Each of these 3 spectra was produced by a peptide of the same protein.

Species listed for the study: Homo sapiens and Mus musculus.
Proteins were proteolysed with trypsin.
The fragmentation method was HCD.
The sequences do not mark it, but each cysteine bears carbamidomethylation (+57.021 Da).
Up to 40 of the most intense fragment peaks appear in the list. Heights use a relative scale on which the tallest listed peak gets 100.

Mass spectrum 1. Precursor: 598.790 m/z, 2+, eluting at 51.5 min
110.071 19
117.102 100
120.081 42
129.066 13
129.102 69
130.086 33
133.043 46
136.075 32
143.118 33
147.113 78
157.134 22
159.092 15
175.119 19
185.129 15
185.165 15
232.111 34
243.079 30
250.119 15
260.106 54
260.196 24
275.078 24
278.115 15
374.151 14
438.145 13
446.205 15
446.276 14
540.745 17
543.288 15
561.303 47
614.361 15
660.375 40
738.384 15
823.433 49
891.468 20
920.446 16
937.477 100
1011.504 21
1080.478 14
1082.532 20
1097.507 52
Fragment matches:
* 129.102 = y1-H2O
* 130.086 = y1-NH3
* 133.043 = immonium C(cam)
* 136.075 = immonium Y
* 147.113 = y1
* 159.092 = immonium W
* 232.111 = a2
* 250.119 = int NY-CO
* 260.106 = b2
* 260.196 = y2
* 275.078 = int CN
* 278.115 = int NY
* 374.151 = b3
* 438.145 = int CNY
* 446.276 = y3
* 540.745 = y8-NH3++
* 543.288 = y4-H2O
* 561.303 = y4
* 660.375 = y5
* 823.433 = y6
* 920.446 = y7-NH3
* 937.477 = y7
* 1080.478 = y8-NH3
* 1097.507 = y8
Top hit: VCNYVS[Formyl]WIK
Chance of being right: 90%
Close rivals: none

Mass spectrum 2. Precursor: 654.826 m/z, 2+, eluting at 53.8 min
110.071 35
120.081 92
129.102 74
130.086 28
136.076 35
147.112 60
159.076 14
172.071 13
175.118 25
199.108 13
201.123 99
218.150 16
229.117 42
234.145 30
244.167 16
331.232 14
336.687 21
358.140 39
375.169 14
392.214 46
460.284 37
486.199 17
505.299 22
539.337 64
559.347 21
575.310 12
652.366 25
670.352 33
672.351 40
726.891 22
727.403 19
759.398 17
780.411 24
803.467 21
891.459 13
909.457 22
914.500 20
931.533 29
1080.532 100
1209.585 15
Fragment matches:
* 120.081 = immonium F
* 129.102 = y1-H2O
* 130.086 = y1-NH3
* 147.112 = y1
* 159.076 = int SA
* 172.071 = int GN
* 201.123 = a2
* 229.117 = b2
* 234.145 = y2
* 392.214 = y4
* 505.299 = y5
* 652.366 = y6
* 891.459 = y8-H2O
* 909.457 = y8
* 1080.532 = y10
* 1209.585 = y11
Top hit: VEGNEQFISASK
Chance of being right: 99%
Close rivals: none

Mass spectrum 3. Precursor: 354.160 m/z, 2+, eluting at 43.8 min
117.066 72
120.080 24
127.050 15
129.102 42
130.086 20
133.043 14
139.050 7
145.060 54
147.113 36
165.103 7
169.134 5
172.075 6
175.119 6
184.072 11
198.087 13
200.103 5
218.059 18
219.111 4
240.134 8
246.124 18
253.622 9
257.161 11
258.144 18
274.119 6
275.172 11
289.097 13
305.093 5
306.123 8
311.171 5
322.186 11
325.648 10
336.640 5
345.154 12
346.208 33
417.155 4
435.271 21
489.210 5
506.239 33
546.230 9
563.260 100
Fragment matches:
* 117.066 = a2
* 127.050 = b2-H2O
* 129.102 = y1-H2O
* 130.086 = y1-NH3
* 133.043 = immonium C(cam)
* 145.060 = b2
* 147.113 = y1
* 184.072 = b3-H2O
* 200.103 = int AQ
* 218.059 = int GC
* 253.622 = y4++
* 257.161 = y2-H2O
* 258.144 = y2-NH3
* 275.172 = y2
* 289.097 = int GCA
* 305.093 = int SGC
* 325.648 = y6++
* 345.154 = p-H2O++
* 346.208 = y3
* 417.155 = int GCAQ
* 489.210 = y4-NH3
* 506.239 = y4
* 546.230 = y5-NH3
* 563.260 = y5
Top hit: GSGCAQK
Chance of being right: 99%
Close rivals: none

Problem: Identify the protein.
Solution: Serine protease 1 (PRSS1, P00760, Bos taurus).

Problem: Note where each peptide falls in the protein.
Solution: VEGNEQFISASK (81-92), GSGCAQK (217-223), VCNYVSWIK (232-240).

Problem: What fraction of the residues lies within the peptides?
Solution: 11% coverage, from 28 of 246 residues.